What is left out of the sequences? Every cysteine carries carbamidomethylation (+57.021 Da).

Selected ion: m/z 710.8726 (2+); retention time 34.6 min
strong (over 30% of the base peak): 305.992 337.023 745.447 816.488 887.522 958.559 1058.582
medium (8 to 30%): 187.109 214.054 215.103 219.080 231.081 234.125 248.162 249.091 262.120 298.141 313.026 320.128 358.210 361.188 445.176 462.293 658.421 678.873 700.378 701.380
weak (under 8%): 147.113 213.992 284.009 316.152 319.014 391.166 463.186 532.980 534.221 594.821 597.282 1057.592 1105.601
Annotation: 147.113 y1 +K, 248.162 y2 +T, 462.293 y4 +TL, 658.421 y6 +PV, 745.447 y7 +S, 816.488 y8 +A, 887.522 y9 +A, 958.559 y10 +A, 1105.601 y11 +M[Oxidation], 215.103 b2 +DV, 316.152 b3 +T, 463.186 b4 +M[Oxidation], 534.221 b5 +A, 594.821 y12-H2O++, 298.141 b3-H2O, 445.176 b4-H2O, 187.109 a2, 678.873 parent-CH4SO++, 219.080 internal M[Oxidation]A, 231.081 internal TM[Oxidation]-H2O, 249.091 internal TM[Oxidation], 320.128 internal TM[Oxidation]A, 391.166 internal TM[Oxidation]AA
Top hit: DVTM[Oxidation]AAASPVTLTK (0.99)
Mods: oxidation on M4; Calculated monoisotopic mass: 1419.7279 Da; Precursor error: +1.9 ppm; Explained intensity: 56%; Bond coverage: 10 of 13; Species: Homo sapiens; Precursor neutral mass: 1419.731 Da

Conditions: The specimen is from Homo sapiens. Fragmentation type: HCD.